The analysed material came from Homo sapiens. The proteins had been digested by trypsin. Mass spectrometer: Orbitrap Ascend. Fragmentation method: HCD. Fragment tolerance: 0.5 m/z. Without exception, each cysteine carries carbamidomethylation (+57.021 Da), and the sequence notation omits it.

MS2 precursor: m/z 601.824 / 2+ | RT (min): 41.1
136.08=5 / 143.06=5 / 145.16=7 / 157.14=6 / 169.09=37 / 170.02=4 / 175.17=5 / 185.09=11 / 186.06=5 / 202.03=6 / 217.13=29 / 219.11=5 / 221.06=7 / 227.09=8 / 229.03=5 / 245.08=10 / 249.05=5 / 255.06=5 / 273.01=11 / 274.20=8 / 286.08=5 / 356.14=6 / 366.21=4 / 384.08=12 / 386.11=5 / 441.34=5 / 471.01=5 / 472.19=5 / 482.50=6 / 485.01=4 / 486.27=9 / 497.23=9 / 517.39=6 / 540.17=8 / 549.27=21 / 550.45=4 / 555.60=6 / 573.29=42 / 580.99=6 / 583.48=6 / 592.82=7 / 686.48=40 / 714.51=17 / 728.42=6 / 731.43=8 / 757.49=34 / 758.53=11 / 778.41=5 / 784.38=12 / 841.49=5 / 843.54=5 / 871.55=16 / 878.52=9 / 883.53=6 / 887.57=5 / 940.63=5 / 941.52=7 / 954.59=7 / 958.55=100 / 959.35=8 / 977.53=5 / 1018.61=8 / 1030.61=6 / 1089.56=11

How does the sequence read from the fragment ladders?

Precursor m/z = 601.824, charge = 2+, neutral mass = 1201.633 Da.

Start at 19.018 (water plus a proton) and follow the y series from the C-terminus:
y 185.09: +166.07 = residues left unassigned
y 286.08: +100.99 = T
y 486.27: +200.19 = a gap (could be A + E, or L/I + S, or T + V, in either order)
y 573.29: +87.02 = S
y 686.48: +113.19 = L/I
y 757.49: +71.01 = A
y 871.55: +114.06 = N
y 958.55: +87.00 = S
y 1089.56: +131.01 = M
From the last y ion to the whole peptide (MH+): 113.08 = L/I

Stepping through the b ions from the N-terminus, beginning from a proton (1.007):
b2 245.08: +244.07 = a gap (could be D + E, or F + P, or L/I + M, or M(+15.99) + P, in either order)
b 517.39: +272.31 = residues left unassigned
b 1018.61: +501.22 = residues left unassigned
What remains between the final b ion and the whole peptide (MH+, less water)? 166.02 = residues left unassigned

These singly charged ions give only part of the sequence: LMSNALS[gap 200.19]T[gap 166.07]. L is written for L/I.

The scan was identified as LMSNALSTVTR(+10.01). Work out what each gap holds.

Gap 200.19 -> TV (200.116)
Gap 166.07 -> R(+10.01) (166.109)
Whole peptide: calculated 1201.636 Da, measured 1201.633.

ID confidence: secure, 99%
Peak assignments: y1 = 185.09 | y2 = 286.08 | y4 = 486.27 | y5 = 573.29 | y6 = 686.48 | y7 = 757.49 | y8 = 871.55 | y9 = 958.55 | y10 = 1089.56 | b2 = 245.08 | b5 = 517.39 | b10 = 1018.61 | y9-NH3 = 941.52 | b2-H2O = 227.09 | a2 = 217.13 | prec-H2O^2 = 592.82 | y7+i = 758.53 | y9+i = 959.35